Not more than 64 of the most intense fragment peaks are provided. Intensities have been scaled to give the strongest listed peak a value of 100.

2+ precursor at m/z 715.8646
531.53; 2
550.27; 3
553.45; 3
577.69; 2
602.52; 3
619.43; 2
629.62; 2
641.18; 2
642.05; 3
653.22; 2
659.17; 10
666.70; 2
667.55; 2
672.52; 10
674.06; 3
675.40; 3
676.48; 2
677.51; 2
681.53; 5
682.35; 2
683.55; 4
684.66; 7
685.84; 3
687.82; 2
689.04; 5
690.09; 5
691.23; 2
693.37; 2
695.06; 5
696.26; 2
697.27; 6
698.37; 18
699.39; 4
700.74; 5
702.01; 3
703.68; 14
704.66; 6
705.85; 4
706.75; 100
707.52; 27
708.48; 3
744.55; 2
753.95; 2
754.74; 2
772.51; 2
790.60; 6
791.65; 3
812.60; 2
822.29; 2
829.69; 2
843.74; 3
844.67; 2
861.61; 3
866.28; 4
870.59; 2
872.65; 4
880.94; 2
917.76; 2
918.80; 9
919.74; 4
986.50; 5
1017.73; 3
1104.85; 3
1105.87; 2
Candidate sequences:
* NPDSVQSTAAATLR: 99%
Calculated mass: 1429.7161 Da; Intensity explained: 46%; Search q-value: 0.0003; Precursor neutral mass: 1429.715 Da; Order taken from the database: P2-D3, A10-R14
Ions assigned: y5+ (531.53), y6+ (602.52), y13++ (659.17), y7+ (703.68), y7+ 13C (704.66), prec-H2O++ (706.75), y8+ (790.60), y8+ 13C (791.65), b8+ (829.69), y9+ (918.80), y9+ 13C (919.74), y10+ (1017.73), y11+ (1104.85), y11+ 13C (1105.87)

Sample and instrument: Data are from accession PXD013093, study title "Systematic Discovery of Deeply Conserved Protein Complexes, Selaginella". The sample under study is from Selaginella moellendorffii. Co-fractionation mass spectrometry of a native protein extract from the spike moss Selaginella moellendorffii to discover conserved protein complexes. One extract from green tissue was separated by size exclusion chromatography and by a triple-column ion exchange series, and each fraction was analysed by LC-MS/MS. Conditions of this sample: run type: fraction series; material: green tissue; extract: native protein extract, size exclusion chromatography; fraction: SEC fraction 04. Enzymatic digestion was performed using trypsin. The spectra were recorded on Orbitrap Fusion Lumos. Expect fragment mass errors of up to 0.5 m/z.